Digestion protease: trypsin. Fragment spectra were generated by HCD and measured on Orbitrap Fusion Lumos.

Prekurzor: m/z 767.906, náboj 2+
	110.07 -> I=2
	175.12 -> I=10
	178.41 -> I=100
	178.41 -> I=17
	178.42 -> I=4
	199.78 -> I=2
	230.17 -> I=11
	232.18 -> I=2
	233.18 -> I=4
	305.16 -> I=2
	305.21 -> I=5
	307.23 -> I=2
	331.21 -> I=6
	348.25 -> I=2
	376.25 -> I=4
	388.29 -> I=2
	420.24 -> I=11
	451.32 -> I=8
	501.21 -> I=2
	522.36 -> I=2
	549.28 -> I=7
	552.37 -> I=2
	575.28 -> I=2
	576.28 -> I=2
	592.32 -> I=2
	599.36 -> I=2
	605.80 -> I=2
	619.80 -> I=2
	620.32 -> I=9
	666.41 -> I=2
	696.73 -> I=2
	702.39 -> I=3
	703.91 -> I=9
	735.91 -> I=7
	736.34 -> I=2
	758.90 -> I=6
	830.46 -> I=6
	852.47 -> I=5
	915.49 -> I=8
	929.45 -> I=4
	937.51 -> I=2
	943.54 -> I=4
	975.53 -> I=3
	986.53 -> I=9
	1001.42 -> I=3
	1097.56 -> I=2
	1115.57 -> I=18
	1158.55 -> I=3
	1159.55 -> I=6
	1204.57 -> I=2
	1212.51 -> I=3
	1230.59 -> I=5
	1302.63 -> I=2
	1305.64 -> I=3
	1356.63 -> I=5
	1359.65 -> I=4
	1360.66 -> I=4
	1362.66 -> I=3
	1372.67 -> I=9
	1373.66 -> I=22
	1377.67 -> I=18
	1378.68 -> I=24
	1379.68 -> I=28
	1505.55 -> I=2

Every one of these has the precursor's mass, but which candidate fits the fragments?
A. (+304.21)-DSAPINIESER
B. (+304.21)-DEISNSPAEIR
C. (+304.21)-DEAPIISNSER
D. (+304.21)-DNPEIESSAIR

C fits best. Matched b and y ions: 3 for A, 5 for B, 9 for C and 3 for D.

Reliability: high
Peak assignments: y1 175.12; cleaved tag 305.21; b1 420.24; b2 549.28; a3 592.32; b3 620.32; precursor-18^2+ 758.90; b5 830.46; y8 915.49; b6 943.54; y9 986.53; y10-18 1097.56; y10 1115.57